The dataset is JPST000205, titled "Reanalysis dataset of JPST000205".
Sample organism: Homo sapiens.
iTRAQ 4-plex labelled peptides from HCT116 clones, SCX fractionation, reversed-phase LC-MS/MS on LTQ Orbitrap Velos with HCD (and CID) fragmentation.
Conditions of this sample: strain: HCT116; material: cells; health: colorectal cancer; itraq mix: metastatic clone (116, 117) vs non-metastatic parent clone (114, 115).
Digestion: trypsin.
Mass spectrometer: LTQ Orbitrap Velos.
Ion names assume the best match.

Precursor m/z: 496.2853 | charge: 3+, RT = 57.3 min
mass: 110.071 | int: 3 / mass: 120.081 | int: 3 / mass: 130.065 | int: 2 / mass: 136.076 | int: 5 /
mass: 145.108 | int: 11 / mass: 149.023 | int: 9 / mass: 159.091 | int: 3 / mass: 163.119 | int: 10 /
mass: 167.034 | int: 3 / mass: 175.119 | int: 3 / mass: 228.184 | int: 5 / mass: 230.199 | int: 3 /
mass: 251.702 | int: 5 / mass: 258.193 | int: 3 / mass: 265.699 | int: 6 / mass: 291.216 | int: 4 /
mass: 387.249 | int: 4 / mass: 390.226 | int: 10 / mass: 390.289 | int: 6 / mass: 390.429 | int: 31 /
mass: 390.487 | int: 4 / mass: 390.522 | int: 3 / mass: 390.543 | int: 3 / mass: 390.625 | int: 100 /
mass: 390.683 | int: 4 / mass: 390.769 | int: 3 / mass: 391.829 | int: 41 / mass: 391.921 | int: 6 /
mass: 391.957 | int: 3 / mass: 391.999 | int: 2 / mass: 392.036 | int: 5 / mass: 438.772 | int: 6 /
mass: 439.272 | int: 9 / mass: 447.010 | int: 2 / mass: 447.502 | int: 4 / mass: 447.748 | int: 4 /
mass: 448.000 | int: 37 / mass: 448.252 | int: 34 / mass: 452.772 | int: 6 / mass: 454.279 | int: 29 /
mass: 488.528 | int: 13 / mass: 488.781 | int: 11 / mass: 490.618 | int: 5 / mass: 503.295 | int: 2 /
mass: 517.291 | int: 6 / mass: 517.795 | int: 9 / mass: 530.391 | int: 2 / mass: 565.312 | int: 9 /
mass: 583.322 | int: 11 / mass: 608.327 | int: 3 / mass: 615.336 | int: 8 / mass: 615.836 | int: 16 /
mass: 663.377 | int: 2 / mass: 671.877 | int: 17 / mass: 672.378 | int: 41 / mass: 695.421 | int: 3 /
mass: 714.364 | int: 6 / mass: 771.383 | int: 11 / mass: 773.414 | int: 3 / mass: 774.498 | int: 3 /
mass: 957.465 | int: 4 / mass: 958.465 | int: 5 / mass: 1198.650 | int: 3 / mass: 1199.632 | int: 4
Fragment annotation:
m/z 291.216: y1
m/z 454.279: y2
m/z 583.322: y3
m/z 714.364: y4
m/z 771.383: y5
m/z 957.465: y6
m/z 615.336: y7++
m/z 258.193: b1
m/z 530.391: b2
m/z 265.699: b2++
m/z 387.249: b4++
m/z 452.772: b5++
m/z 517.291: b6++
m/z 565.312: y3-H2O
m/z 230.199: a1
m/z 490.618: parent-NH3+++
m/z 136.076: Y immonium
m/z 159.091: W immonium
m/z 145.108: whole tag
Sequence: [+144.1021]-LK[+144.1021]WGMEYK[+144.1021] (confidence 0.99)
Chemical formula: C62[13C]9H111N14[15N]3O15S
Calculated mass: 1485.8379 Da
Taxon: Homo sapiens
Stretches of unproven order: none